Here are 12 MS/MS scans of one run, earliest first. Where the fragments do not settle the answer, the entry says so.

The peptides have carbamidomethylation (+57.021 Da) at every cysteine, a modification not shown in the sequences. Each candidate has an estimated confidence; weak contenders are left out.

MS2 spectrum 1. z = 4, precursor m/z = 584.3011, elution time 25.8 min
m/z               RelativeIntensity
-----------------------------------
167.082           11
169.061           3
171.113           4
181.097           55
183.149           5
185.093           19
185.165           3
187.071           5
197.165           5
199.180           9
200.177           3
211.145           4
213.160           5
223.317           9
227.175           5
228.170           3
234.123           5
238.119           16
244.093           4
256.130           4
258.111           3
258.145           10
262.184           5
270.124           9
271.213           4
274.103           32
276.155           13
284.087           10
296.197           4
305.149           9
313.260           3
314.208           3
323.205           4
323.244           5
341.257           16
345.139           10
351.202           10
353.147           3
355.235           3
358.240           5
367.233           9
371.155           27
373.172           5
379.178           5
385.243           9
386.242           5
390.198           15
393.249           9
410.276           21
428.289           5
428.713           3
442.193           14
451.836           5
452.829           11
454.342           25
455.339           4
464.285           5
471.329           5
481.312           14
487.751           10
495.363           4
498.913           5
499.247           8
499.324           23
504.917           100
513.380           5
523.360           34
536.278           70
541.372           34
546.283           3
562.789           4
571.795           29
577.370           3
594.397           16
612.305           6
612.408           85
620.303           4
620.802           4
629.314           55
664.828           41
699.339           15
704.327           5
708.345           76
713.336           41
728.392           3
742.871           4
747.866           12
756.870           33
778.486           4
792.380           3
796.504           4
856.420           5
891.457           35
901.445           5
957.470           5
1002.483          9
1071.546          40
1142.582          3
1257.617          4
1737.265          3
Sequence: no peptide assigned

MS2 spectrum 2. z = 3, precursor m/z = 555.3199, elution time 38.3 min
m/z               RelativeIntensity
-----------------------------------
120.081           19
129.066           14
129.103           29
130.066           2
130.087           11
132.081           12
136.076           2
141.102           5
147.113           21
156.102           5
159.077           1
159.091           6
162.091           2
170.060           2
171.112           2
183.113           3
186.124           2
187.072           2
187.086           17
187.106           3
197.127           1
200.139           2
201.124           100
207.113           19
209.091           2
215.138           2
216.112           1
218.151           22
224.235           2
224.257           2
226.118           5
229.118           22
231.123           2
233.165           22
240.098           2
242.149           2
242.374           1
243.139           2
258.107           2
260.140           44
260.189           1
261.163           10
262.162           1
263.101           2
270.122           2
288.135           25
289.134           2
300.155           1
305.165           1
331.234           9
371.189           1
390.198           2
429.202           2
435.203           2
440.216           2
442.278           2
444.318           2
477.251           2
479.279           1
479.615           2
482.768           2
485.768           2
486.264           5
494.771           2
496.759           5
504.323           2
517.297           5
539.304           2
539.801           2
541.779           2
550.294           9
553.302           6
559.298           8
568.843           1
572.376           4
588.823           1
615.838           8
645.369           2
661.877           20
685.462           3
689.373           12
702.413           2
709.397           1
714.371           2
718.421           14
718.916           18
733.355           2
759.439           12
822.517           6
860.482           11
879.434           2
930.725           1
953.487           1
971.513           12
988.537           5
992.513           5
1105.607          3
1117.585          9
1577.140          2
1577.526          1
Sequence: DILGEEGKHIQIIAK
ID confidence: near certain, 99%
Annotated peaks: {"a2": 201.124, "y1-H2O": 129.103, "b2": 229.118, "y2": 218.151, "y1": 147.113, "y12++": 661.877, "y13++ isotope": 718.916, "y13++": 718.421, "y1-NH3": 130.087, "y3": 331.234, "y7": 822.517, "y5": 572.376, "y6": 685.462, "y9++": 504.323, "y2-H2O": 200.139, "y4": 444.318, "y13+++ isotope": 479.615, "y10++": 568.843, "y13+++": 479.279, "internal LGE": 300.155}

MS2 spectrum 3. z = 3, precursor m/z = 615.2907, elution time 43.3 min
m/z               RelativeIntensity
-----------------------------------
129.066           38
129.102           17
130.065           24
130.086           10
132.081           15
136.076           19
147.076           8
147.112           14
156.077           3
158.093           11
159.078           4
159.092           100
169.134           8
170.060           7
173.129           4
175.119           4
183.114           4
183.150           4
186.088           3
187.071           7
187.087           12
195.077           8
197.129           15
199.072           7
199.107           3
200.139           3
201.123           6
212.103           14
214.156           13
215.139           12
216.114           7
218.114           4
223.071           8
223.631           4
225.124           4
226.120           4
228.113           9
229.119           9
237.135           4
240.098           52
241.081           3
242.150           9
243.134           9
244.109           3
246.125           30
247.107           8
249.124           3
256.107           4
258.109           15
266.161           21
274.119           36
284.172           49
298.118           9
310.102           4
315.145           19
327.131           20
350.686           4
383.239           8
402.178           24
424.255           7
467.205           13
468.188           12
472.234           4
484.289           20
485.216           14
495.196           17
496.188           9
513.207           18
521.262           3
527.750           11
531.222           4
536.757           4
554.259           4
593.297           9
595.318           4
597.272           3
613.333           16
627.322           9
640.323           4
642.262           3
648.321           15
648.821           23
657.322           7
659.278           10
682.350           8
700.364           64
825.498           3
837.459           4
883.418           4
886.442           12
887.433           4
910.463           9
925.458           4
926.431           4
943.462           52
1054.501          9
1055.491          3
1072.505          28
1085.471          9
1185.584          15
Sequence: EQSWQIEGWSETVHK
ID confidence: near certain, 99%
Annotated peaks: {"imm W": 159.092, "y6": 700.364, "y8": 943.462, "b2-H2O": 240.098, "y2": 284.172, "internal SW": 274.119, "internal SW-CO": 246.125, "y9": 1072.505, "internal QSW": 402.178, "y11-NH3++": 648.821, "y2-H2O": 266.161, "b3-H2O": 327.131, "y4": 484.289, "internal WQ": 315.145, "b4-H2O": 513.207, "y1-H2O": 129.102, "y5": 613.333, "y11-H2O++": 648.321, "b2": 258.109, "y10": 1185.584, "y1": 147.112, "internal QI-CO": 214.156, "internal IE-CO": 215.139, "y7": 886.442, "y9-H2O++": 527.750, "y1-NH3": 130.086, "b5": 659.278, "y10++": 593.297, "internal QI": 242.150, "y9-H2O": 1054.501, "internal IE": 243.134, "y6-H2O": 682.350, "y3": 383.239, "internal GW-CO": 216.114, "internal EG": 187.071, "y11++": 657.322, "internal TV": 201.123, "internal TV-H2O": 183.114, "internal IE-H2O": 225.124, "y8-H2O": 925.458, "internal SW-H2O": 256.107, "y8-NH3": 926.431, "y8++": 472.234, "y9++": 536.757, "y5-H2O": 595.318, "internal TV-CO": 173.129, "internal VH": 237.135, "y6++": 350.686, "b4": 531.222, "internal EG-CO": 159.078, "internal GW": 244.109, "y9-NH3": 1055.491, "b2-NH3": 241.081, "b5-NH3": 642.262}

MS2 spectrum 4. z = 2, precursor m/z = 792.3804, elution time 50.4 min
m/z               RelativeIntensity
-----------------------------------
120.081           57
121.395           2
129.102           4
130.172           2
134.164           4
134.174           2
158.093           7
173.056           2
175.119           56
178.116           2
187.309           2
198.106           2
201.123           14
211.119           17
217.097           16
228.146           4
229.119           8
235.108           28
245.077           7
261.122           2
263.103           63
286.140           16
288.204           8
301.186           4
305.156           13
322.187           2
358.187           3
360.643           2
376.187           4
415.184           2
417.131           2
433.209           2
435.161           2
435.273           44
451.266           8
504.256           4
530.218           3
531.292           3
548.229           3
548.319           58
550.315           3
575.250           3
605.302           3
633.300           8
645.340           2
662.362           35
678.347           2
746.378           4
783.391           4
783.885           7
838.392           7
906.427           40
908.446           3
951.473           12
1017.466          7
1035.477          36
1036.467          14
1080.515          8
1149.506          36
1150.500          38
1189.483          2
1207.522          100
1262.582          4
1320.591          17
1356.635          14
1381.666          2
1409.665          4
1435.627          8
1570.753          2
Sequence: ARFEELCQDLFR
ID confidence: very likely, 90%
Annotated peaks: {"imm F": 120.081, "y1": 175.119, "y3": 435.273, "b7": 906.427, "b9 isotope": 1150.500, "b9": 1149.506, "b2-NH3": 211.119, "internal DL-CO": 201.123, "y10": 1356.635, "y2-NH3": 305.156, "y7": 951.473, "internal DL": 229.119, "b5": 633.300, "y8": 1080.515, "y1-NH3": 158.093, "y6": 838.392, "internal DLF": 376.187, "b2": 228.146, "b11": 1409.665, "b10": 1262.582, "b6": 746.378, "b4": 504.256, "prec-H2O++": 783.391, "b3-NH3": 358.187, "b9++": 575.250, "a5": 605.302, "y2": 322.187, "a11": 1381.666}

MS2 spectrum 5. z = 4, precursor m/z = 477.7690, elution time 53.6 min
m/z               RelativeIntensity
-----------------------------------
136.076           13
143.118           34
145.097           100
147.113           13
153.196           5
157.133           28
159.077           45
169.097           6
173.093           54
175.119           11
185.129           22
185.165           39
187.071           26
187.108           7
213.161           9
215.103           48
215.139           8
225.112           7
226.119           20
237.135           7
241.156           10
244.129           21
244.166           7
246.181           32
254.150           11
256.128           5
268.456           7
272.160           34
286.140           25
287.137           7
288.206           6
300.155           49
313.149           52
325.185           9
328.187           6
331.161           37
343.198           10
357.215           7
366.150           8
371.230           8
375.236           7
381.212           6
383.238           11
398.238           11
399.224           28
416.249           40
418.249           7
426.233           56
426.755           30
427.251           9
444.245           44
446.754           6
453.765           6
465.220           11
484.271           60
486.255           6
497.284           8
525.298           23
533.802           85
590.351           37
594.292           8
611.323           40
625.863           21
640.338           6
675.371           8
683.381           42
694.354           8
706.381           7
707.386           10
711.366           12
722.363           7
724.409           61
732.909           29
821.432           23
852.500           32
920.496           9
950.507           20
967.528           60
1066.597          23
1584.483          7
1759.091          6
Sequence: TATGIVDALVDKINNHVK
ID confidence: near certain, 99%
Annotated peaks: {"a2": 145.097, "y9++": 533.802, "y6": 724.409, "y8++": 484.271, "y8": 967.528, "b5-H2O": 426.233, "b2": 173.093, "b4-H2O": 313.149, "internal DAL": 300.155, "internal VD": 215.103, "internal TG": 159.077, "b5": 444.245, "y12++": 683.381, "a5": 416.249, "y5": 611.323, "internal IV-CO": 185.165, "y10++": 590.351, "b4": 331.161, "internal TGI": 272.160, "y7": 852.500, "y2": 246.181, "y7++": 426.755, "y13++": 732.909, "internal AL-CO": 157.133, "internal IVDA": 399.224, "internal DA": 187.071, "internal VDA": 286.140, "y9": 1066.597, "b6-H2O": 525.298, "internal AL": 185.129, "y11++": 625.863, "internal DK": 244.129, "y8-NH3": 950.507, "y1": 147.113, "b8-H2O": 711.366, "y3": 383.238, "internal TGI-H2O": 254.150, "internal NNHV": 465.220, "internal VDK": 343.198, "y6-NH3": 707.386, "internal IV": 213.161, "y5-NH3": 594.292, "internal TGIV": 371.230, "internal NNH": 366.150, "y4": 497.284, "internal HV": 237.135, "internal DKI": 357.215, "internal VD-CO": 187.108, "y7-NH3++": 418.249, "internal IVD": 328.187, "b7-H2O": 640.338, "b3-H2O": 256.128}

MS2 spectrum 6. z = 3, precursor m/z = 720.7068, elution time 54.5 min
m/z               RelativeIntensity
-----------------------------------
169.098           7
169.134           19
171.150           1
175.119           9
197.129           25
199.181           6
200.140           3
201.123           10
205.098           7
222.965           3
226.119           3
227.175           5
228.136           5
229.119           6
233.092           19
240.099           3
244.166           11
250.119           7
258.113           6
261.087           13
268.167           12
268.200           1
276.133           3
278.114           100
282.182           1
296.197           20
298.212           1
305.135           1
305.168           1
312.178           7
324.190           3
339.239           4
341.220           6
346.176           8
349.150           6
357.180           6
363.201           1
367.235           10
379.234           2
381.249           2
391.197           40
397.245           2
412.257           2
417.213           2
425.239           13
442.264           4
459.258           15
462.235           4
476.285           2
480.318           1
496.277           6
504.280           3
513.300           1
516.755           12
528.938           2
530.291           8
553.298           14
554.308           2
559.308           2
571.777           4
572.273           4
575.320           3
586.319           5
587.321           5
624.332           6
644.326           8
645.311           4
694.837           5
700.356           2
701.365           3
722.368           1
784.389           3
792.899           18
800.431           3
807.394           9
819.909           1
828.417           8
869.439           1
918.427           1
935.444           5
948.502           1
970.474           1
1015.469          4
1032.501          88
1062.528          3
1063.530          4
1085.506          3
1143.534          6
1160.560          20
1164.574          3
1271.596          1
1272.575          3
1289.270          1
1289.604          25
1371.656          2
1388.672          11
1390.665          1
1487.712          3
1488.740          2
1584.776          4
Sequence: unassigned

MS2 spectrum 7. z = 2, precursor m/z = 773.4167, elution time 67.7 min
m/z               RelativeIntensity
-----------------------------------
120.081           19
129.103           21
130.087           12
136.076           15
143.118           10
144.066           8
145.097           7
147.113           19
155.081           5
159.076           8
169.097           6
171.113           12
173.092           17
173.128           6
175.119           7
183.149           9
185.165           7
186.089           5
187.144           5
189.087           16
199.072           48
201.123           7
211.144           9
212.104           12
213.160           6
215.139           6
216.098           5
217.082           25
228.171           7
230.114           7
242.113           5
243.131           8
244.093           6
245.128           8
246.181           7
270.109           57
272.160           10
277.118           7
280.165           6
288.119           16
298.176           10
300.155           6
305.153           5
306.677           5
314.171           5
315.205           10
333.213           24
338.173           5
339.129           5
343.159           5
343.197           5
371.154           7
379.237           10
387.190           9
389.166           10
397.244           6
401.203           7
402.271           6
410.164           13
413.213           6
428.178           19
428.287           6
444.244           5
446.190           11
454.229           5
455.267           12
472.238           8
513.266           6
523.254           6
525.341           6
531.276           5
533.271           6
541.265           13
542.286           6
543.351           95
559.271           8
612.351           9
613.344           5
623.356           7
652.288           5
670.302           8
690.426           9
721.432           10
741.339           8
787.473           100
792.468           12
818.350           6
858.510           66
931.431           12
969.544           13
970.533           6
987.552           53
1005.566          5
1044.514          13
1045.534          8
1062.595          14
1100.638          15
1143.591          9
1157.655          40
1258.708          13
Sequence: DTATGLEAPFPLSVK
ID confidence: near certain, 99%
Annotated peaks: {"y7": 787.473, "y5": 543.351, "y8": 858.510, "b3-H2O": 270.109, "y9": 987.552, "b2-H2O": 199.072, "y11": 1157.655, "b2": 217.082, "y3": 333.213, "y1-H2O": 129.103, "b5-H2O": 428.178, "y1": 147.113, "imm F": 120.081, "internal TA": 173.092, "b3": 288.119, "a2": 189.087, "y10": 1100.638, "y9-H2O": 969.544, "y12": 1258.708, "b6-H2O": 541.265, "internal ATG-H2O": 212.104, "internal PFPL": 455.267, "y1-NH3": 130.087, "internal GL": 171.113, "b5": 446.190, "internal GL-CO": 143.118, "b4": 389.166, "y3-H2O": 315.205, "internal PLS": 298.176, "internal TGL": 272.160, "internal PL": 211.144, "internal PL-CO": 183.149, "y6": 690.426, "internal TG": 159.076, "b6": 559.271, "b7-H2O": 670.302, "b8-H2O": 741.339, "internal PF": 245.128, "internal ATG": 230.114, "y2": 246.181, "internal LS": 201.123, "b4-H2O": 371.154, "y2-H2O": 228.171, "internal TA-CO": 145.097, "internal TGLE": 401.203, "internal LS-CO": 173.128, "internal PLS-H2O": 280.165, "y4-H2O": 428.287, "y9-NH3": 970.533, "internal AP": 169.097, "internal PLSV": 397.244, "internal GLE": 300.155, "y5-H2O": 525.341, "internal LEA": 314.171, "internal TA-H2O": 155.081, "a6": 531.276, "internal ATGL": 343.197}

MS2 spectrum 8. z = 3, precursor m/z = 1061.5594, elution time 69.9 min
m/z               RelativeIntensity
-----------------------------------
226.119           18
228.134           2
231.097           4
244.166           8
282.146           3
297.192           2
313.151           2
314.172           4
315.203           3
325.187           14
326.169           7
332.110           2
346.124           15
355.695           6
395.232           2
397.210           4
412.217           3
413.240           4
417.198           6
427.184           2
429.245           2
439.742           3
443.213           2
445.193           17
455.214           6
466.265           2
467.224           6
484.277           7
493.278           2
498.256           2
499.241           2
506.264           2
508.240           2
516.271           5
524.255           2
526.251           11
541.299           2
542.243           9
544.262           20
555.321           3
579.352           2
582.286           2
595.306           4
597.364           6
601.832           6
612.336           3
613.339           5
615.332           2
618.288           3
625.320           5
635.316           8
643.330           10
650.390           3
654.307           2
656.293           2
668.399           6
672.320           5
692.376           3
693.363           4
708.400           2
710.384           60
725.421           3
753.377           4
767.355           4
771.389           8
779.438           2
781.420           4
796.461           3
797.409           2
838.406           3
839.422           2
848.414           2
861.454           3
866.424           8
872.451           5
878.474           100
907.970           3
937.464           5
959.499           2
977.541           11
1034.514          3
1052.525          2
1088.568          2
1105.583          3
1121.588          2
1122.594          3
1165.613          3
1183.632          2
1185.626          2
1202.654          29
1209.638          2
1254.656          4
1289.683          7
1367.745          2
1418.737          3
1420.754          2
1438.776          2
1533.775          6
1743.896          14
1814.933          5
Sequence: unidentified

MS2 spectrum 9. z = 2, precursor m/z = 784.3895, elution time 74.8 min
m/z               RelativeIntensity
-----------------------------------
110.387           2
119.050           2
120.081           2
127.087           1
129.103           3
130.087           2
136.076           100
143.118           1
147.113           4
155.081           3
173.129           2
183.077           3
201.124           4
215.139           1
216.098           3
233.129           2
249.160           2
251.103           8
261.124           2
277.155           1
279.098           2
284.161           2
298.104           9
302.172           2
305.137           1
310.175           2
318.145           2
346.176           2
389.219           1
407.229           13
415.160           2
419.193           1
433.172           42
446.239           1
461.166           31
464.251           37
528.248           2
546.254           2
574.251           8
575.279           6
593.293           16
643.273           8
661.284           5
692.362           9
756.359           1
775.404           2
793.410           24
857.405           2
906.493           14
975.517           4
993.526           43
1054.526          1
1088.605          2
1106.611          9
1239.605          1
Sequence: SQLNAFFDVLEER
ID confidence: long shot, 20%
Alternatives: HLGEGKGNREANER with an M+1 precursor (long shot, 5%)
Annotated peaks, assuming the first: {"b2": 216.098, "imm F": 120.081, "y10": 1239.605, "y8": 1054.526}

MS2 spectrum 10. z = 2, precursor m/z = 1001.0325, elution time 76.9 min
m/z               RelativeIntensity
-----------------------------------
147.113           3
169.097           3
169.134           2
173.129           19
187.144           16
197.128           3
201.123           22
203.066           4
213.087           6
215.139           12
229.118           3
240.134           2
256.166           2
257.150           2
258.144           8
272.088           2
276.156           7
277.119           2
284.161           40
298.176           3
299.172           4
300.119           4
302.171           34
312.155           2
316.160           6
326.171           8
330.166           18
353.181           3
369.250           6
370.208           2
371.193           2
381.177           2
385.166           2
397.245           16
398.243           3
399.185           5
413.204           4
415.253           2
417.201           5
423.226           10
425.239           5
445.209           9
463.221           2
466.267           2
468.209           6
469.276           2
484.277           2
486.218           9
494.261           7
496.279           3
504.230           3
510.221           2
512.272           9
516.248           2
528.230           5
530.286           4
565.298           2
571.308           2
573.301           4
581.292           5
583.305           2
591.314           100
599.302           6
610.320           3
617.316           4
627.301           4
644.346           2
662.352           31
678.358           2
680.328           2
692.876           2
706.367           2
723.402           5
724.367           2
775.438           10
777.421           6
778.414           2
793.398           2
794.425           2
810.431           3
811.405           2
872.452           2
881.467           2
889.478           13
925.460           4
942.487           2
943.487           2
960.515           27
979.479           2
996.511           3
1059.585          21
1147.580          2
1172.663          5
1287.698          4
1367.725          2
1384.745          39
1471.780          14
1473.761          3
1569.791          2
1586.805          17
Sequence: SLTIDSPDIVANLAPAFEK
ID confidence: near certain, 99%
Annotated peaks: {"y5": 591.314, "b3-H2O": 284.161, "y13": 1384.745, "b3": 302.171, "y6": 662.352, "y9": 960.515, "b2": 201.123, "y10": 1059.585, "a2": 173.129, "internal TID": 330.166, "y15": 1586.805, "internal LT-CO": 187.144, "b4-H2O": 397.245, "y14": 1471.780, "y8": 889.478, "internal LT": 215.139, "y3": 423.226, "y7": 775.438, "internal PAFE": 445.209, "b5-H2O": 512.272, "internal PDI": 326.171, "y2-H2O": 258.144, "y4": 494.261, "y2": 276.156, "b6-H2O": 599.302, "internal PD": 213.087, "y11": 1172.663, "internal TIDS": 417.201, "internal PDIV": 425.239, "y5-H2O": 573.301, "y12": 1287.698, "internal IDSP": 413.204, "internal DS": 203.066, "internal DSP": 300.119, "b6": 617.316, "internal ANL": 299.172, "b5": 530.286, "internal LT-H2O": 197.128, "internal AP": 169.097, "internal IVAN": 398.243, "internal PDIVAN": 610.320, "internal PDIVA": 496.279, "internal ID": 229.118, "y1": 147.113, "b4": 415.253, "internal APA": 240.134, "y12++": 644.346, "internal ANLA": 370.208, "y13++": 692.876, "internal TID-H2O": 312.155, "y9-NH3": 943.487, "y13-NH3": 1367.725, "y8-NH3": 872.452, "y15-NH3": 1569.791, "internal FE": 277.119}

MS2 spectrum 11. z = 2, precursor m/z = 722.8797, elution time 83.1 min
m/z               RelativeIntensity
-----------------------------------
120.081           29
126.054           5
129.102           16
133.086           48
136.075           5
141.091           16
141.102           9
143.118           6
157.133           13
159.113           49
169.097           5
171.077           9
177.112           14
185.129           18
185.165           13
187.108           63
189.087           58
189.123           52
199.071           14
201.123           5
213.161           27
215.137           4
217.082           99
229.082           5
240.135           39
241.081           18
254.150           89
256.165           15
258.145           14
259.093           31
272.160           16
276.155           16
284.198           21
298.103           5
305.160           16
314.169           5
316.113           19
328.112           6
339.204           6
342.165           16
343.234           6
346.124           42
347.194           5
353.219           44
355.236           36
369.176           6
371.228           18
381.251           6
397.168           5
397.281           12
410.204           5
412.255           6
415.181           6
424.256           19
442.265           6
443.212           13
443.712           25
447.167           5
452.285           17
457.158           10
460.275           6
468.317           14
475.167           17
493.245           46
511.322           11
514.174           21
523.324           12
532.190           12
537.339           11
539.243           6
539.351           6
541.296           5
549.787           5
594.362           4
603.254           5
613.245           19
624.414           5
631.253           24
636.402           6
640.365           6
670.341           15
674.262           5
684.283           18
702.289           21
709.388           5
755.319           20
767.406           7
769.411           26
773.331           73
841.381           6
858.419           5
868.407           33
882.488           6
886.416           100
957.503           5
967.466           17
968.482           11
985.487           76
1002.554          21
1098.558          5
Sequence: SEEEGVAALVIASVA
ID confidence: near certain, 99%
Annotated peaks: {"b9": 886.416, "b2": 217.082, "internal IAS-H2O": 254.150, "b10": 985.487, "b8": 773.331, "internal SV": 187.108, "a2": 189.087, "y2": 189.123, "internal SV-CO": 159.113, "b3": 346.124, "internal VAAL": 355.236, "b9-H2O": 868.407, "internal EE": 259.093, "internal LV": 213.161, "b6": 631.253, "b7": 702.289, "internal ALV": 284.198, "b5-H2O": 514.174, "b8-H2O": 755.319, "b6-H2O": 613.245, "internal EEG": 316.113, "internal EE-H2O": 241.081, "internal AL": 185.129, "internal VIAS": 371.228, "b7-H2O": 684.283, "b10-H2O": 967.466, "b4": 475.167, "y3": 276.155, "internal IAS": 272.160, "internal AAL": 256.165, "y3-H2O": 258.145, "b2-H2O": 199.071, "internal LV-CO": 185.165, "internal AL-CO": 157.133, "internal ALVI": 397.281, "b5": 532.190, "b4-H2O": 457.158, "b3-H2O": 328.112, "internal EEGV": 415.181, "y5": 460.275, "y5-H2O": 442.265, "a9": 858.419, "y4": 347.194, "internal SV-H2O": 169.097, "b11": 1098.558, "internal EEG-H2O": 298.103}

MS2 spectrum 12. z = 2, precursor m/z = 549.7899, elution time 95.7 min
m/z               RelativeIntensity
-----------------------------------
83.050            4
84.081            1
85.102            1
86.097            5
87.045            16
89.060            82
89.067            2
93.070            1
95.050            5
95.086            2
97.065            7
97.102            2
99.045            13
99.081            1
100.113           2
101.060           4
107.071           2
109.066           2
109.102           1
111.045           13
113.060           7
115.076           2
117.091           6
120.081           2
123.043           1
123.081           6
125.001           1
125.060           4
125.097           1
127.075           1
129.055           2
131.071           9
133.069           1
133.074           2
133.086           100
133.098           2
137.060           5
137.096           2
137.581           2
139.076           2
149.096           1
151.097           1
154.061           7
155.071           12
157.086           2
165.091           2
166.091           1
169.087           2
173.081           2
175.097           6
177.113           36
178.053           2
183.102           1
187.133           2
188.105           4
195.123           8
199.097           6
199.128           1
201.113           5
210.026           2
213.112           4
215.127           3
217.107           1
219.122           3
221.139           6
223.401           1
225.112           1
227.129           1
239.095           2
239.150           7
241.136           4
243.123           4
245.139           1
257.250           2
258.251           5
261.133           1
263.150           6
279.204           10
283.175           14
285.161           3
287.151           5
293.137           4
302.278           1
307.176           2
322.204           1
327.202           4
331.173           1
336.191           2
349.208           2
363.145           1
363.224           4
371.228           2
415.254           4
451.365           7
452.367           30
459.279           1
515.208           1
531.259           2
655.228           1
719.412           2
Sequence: no reliable match

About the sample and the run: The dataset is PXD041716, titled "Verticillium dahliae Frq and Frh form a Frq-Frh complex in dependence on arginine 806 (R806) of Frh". Taxonomy: Verticillium dahliae JR2. Sample details: strain: JR2; material: mycelium; medium: simulated xylem medium (liquid); time: 2 days. Digestion protease: trypsin. Instrument = Q Exactive HF; fragmentation = HCD.